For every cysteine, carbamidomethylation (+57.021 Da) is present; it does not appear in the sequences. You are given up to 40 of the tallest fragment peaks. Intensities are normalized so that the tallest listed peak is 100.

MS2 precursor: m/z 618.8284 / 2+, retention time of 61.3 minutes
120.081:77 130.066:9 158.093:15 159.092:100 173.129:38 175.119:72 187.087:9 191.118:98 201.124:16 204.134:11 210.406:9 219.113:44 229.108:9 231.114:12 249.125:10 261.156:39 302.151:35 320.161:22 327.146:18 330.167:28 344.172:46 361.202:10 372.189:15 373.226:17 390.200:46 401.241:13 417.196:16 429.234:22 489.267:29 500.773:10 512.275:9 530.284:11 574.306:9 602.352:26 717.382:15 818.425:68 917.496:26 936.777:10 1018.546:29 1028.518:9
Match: AFTVTDLVEGGK
Conf.: firm
Other contenders: nothing close
Calculated mass: 1235.6398 Da
Precursor mass error: +2.0 ppm
From protein: Titin (TTN, Q8WZ42)
Species: Homo sapiens
Observed mass: 1235.642 Da
Stretches of unproven order: A1-F2, G11-K12
Peaks accounted for: imm. F = 120.081, int TV-CO = 173.129, a2 = 191.118, int TV = 201.124, y2 = 204.134, b2 = 219.113, int FT-H2O = 231.114, int FT = 249.125, y3 = 261.156, b3-H2O = 302.151, b3 = 320.161, int TDL = 330.167, y4-H2O = 372.189, y4 = 390.200, int TVTD = 417.196, int VTDL = 429.234, y5 = 489.267, y10-H2O++ = 500.773, y11-H2O++ = 574.306, y6 = 602.352, y7 = 717.382, y8 = 818.425, y9 = 917.496, y10 = 1018.546

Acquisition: Sampled organism(s): Homo sapiens. Fragmented using HCD.